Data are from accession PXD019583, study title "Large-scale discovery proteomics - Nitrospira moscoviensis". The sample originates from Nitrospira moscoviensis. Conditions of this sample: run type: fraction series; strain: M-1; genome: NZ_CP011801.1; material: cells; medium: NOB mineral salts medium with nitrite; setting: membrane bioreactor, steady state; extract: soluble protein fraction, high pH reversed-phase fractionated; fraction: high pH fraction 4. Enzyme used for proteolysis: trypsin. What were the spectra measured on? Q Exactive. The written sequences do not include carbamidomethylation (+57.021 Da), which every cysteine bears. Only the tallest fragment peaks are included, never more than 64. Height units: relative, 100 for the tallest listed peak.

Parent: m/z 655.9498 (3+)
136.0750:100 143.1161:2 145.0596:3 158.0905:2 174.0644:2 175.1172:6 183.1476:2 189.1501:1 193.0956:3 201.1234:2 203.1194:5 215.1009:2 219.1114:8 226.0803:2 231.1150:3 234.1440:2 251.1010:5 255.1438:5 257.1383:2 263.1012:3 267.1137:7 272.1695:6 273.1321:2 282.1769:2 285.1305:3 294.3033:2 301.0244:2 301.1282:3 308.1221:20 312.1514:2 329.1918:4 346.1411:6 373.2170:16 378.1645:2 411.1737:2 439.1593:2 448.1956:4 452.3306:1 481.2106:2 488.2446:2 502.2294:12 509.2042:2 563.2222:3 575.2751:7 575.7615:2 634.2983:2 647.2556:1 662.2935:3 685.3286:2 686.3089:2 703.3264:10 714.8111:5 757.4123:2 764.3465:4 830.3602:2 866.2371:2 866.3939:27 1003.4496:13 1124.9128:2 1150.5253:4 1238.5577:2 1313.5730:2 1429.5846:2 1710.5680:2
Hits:
- SGYMVDYFHYQSDTPR | 0.99
Elemental formula: C88H120N22O28S
Mass error: -4.4 ppm
Cleavages seen: 14 of 15
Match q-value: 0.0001
Order not fixed by the main ion series: S1-G2
Fragment ions: y_1 175.12, y_2 272.17, y_3 373.22, y_4 488.24, y_5 575.28, y_6 703.33, y_7 866.39, y_8 1003.45, y_8++ 502.23, y_9 1150.53, y_9++ 575.76, y_10 1313.57, y_11++ 714.81, y_12++ 764.35, b_2 145.06, b_3 308.12, b_4 439.16, y_1-NH3 158.09, y_2-NH3 255.14, y_6-H2O 685.33, y_6-NH3 686.31, int. MV-CO 203.12, int. VD 215.10, int. MV 231.12, int. FH-CO 257.14, int. HY-CO 273.13, int. FH 285.13, int. HY 301.13, int. MVD 346.14, int. VDY 378.16, int. YFH 448.20, int. YMVD 509.20, int. DYFH 563.22, immonium Y 136.08